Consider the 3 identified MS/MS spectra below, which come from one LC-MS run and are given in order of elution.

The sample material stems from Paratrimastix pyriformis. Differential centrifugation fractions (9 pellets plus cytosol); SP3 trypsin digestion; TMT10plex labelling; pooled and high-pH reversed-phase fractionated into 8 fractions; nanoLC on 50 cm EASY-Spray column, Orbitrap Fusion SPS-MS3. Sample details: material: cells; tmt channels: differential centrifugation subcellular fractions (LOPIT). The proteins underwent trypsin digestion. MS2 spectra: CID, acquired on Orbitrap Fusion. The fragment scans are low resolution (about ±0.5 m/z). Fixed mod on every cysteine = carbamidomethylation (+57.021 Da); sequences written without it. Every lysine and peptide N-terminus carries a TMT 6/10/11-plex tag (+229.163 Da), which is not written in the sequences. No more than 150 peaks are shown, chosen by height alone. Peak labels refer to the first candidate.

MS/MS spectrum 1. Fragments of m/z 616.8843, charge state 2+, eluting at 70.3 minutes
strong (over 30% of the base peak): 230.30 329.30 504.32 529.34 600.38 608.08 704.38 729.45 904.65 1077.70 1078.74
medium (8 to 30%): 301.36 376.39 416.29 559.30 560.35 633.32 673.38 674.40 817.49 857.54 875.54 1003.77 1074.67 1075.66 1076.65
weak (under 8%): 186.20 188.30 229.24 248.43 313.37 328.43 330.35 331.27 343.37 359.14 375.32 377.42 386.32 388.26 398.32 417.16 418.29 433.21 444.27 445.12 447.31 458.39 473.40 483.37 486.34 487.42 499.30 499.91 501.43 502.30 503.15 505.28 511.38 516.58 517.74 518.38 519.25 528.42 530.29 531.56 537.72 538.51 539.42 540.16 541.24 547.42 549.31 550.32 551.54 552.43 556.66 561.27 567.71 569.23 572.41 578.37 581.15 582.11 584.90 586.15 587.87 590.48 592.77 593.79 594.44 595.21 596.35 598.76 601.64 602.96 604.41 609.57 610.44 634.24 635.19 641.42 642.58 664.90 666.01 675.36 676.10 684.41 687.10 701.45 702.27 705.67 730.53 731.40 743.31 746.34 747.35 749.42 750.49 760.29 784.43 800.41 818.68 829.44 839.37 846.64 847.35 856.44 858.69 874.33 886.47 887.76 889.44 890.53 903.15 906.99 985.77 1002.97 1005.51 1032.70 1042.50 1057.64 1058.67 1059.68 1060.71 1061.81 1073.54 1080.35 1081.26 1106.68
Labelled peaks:
301.36 a_1
329.30 b_1
376.39 y_1
377.42 y_1 iso1
388.26 a_2
398.32 b_2-H2O
416.29 b_2
417.16 b_2 iso1
486.34 y_2-H2O
501.43 a_3
504.32 y_2
505.28 y_2 iso1
511.38 b_3-H2O
529.34 b_3
530.29 b_3 iso1
572.41 a_4
600.38 b_4
608.08 p-H2O 2+
633.32 y_3
634.24 y_3 iso1
701.45 a_5
704.38 y_4
729.45 b_5
730.53 b_5 iso1
817.49 y_5
818.68 y_5 iso1
857.54 b_6
858.69 b_6 iso1
886.47 y_6-H2O
904.65 y_6
First choice: VSLAEQK
Posterior probability: 0.99
Error: -0.1 ppm | Intensity explained: 56% | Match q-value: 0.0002 | Protein: Transcription initiation factor TFIID subunit 15 (PAPYR_3551, A0ABQ8ULV8)

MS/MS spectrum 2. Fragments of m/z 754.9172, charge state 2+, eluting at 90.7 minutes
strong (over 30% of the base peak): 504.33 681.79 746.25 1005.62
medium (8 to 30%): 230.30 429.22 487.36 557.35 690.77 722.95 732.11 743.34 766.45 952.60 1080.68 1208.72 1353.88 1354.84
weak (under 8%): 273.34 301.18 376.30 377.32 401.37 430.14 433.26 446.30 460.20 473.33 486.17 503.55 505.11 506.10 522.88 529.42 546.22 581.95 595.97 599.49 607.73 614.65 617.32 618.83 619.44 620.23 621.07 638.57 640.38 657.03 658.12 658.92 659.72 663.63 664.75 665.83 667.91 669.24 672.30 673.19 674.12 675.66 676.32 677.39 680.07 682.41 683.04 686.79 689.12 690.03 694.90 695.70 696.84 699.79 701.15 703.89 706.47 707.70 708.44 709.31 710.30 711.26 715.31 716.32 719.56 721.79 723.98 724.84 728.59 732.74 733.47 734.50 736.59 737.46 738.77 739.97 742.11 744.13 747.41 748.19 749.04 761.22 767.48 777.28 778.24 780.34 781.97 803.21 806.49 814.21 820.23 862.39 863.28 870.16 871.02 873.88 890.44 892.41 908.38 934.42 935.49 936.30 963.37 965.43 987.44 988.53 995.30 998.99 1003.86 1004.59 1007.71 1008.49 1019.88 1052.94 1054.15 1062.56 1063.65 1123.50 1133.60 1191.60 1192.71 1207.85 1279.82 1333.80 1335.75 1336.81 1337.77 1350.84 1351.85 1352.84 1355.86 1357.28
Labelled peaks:
273.34 a_1
301.18 b_1
401.37 a_2
429.22 b_2
430.14 b_2 iso1
487.36 y_2-NH3
504.33 y_2
529.42 a_3
557.35 b_3
619.44 y_3
681.79 b_7 2+
743.34 b_4
746.25 p-H2O 2+
766.45 y_4
767.48 y_4 iso1
890.44 b_5
935.49 y_5-NH3
936.30 y_5-NH3 iso1
952.60 y_5
1005.62 b_6
1063.65 y_6-NH3
1080.68 y_6
1191.60 y_7-NH3
1192.71 y_7-NH3 iso1
1208.72 y_7
First choice: AQQWFDKQ
Posterior probability: 0.99
Error: +0.6 ppm | Intensity explained: 52% | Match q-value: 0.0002 | Protein: 60S ribosomal protein L13a (PAPYR_5686, A0ABQ8UI61)

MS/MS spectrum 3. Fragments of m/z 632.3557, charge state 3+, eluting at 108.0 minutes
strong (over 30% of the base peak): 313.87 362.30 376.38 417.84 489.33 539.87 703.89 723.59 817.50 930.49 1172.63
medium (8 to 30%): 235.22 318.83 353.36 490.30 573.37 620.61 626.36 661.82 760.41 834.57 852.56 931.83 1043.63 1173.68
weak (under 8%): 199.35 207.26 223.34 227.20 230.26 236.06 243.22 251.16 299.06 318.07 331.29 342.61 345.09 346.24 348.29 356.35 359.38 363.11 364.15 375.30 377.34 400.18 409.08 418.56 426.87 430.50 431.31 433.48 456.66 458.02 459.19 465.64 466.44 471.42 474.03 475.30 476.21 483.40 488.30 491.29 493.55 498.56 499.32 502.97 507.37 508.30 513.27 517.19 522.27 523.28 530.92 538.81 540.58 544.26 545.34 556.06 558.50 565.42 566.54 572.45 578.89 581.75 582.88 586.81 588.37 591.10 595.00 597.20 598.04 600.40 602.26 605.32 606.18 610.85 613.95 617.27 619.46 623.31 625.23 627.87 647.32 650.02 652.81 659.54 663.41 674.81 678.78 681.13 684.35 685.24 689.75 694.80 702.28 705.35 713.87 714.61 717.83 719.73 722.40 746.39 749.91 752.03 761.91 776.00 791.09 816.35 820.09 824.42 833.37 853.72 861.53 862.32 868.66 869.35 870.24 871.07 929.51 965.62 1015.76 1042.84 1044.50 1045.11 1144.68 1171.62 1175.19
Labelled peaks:
313.87 y_3 2+
362.30 y_4 2+
376.38 y_1
377.34 y_1 iso1
426.87 y_5 2+
483.40 y_6 2+
489.33 y_2
490.30 y_2 iso1
539.87 y_7 2+
573.37 b_3
586.81 b_8 2+
661.82 y_9 2+
703.89 b_10 2+
723.59 y_4
760.41 b_11 2+
776.00 y_11 2+
817.50 b_5
834.57 y_5-H2O
852.56 y_5
853.72 y_5 iso1
930.49 b_6
1043.63 b_7
1044.50 b_7 iso1
1172.63 b_8
1173.68 b_8 iso1
First choice: DLDEDLIEPHLK
Posterior probability: 0.99
Error: -0.0 ppm | Intensity explained: 68% | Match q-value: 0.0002 | Protein: Deoxyribonuclease II family protein (PAPYR_2179, A0ABQ8UXV4)